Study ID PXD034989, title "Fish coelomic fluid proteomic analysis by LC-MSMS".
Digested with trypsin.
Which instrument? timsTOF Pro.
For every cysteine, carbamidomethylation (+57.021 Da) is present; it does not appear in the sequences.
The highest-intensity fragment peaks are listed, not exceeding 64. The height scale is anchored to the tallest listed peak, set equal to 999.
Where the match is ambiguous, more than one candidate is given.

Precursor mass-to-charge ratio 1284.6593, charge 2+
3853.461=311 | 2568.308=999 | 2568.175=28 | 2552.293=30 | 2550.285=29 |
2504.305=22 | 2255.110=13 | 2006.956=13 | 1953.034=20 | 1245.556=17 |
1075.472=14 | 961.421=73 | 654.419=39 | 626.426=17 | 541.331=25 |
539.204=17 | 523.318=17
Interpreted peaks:
mz,ion
539.20,y4
961.42,y8
1075.47,y9 +N
1245.56,y11 +GL
2255.11,y22
541.33,b6
654.42,b7 +L
523.32,b6-H2O
626.43,a7
2568.31,parent
Suggested sequence: ISIGGLLPDSGVTLGLNPPLDGCM[Oxidation]R
Chance of being right: 90%
Modifications: oxidation on M24; Formula: C110H186N30O36S2; Theoretical neutral mass: 2567.3087 Da; Explained intensity: 73%; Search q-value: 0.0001; Observed mass: 2567.304 Da